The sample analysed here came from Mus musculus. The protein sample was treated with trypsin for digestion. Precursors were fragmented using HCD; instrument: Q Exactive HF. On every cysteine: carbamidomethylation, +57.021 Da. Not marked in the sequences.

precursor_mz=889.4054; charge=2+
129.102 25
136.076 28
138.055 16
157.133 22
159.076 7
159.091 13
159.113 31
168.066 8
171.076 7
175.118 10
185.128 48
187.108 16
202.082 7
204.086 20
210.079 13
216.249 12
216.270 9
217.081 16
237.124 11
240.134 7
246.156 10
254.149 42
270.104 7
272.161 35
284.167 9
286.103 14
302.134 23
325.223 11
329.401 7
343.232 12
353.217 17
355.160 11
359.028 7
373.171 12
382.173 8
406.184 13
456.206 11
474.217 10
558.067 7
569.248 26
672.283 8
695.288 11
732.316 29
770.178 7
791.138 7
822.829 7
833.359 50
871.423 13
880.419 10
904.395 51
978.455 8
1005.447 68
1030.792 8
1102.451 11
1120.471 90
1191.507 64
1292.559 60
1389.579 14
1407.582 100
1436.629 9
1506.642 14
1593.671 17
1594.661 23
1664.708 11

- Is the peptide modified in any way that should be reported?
  No reportable modification.

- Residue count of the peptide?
  Peptide length = 16 residues.

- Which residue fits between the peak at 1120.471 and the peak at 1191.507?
  Here the gap is 71.036, a match for alanine (A) with its residue mass of 71.037.

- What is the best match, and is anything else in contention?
  IASVDTADTATYYCAR
Match probability: 99%
Next best: none in contention

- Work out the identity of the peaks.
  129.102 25 none
136.076 28 immonium Y
138.055 16 none
157.133 22 a2
159.076 7 int AS
159.091 13 none
159.113 31 int SV-CO
168.066 8 none
171.076 7 none
175.118 10 y1
185.128 48 b2
187.108 16 int SV
202.082 7 none
204.086 20 none
210.079 13 none
216.249 12 none
216.270 9 none
217.081 16 int DT
237.124 11 none
240.134 7 none
246.156 10 y2
254.149 42 b3-H2O
270.104 7 none
272.161 35 b3
284.167 9 none
286.103 14 none
302.134 23 int SVD
325.223 11 none
329.401 7 none
343.232 12 none
353.217 17 b4-H2O
355.160 11 none
359.028 7 none
373.171 12 int ASVD
382.173 8 none
406.184 13 y3
456.206 11 none
474.217 10 none
558.067 7 none
569.248 26 y4
672.283 8 none
695.288 11 y12-H2O++
732.316 29 y5
770.178 7 none
791.138 7 none
822.829 7 none
833.359 50 y6
871.423 13 none
880.419 10 none
904.395 51 y7
978.455 8 none
1005.447 68 y8
1030.792 8 none
1102.451 11 y9-H2O
1120.471 90 y9
1191.507 64 y10
1292.559 60 y11
1389.579 14 y12-H2O
1407.582 100 y12
1436.629 9 none
1506.642 14 y13
1593.671 17 y14
1594.661 23 y14 13C
1664.708 11 y15

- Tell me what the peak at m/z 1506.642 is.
  Ion: y13. m/z: 1506.642. Corresponds to the last 13 residues (VDTADTATYYCAR), charge 1+.

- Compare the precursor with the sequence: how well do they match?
  The error is -1.5 ppm, given a calculated m/z of 889.4067.

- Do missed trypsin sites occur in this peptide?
  Missed sites: 0.

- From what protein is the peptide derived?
  Fab4201 heavy chain (A0A0M3KL48), residues 84 to 99 (not unique: other genes encoding it, 2).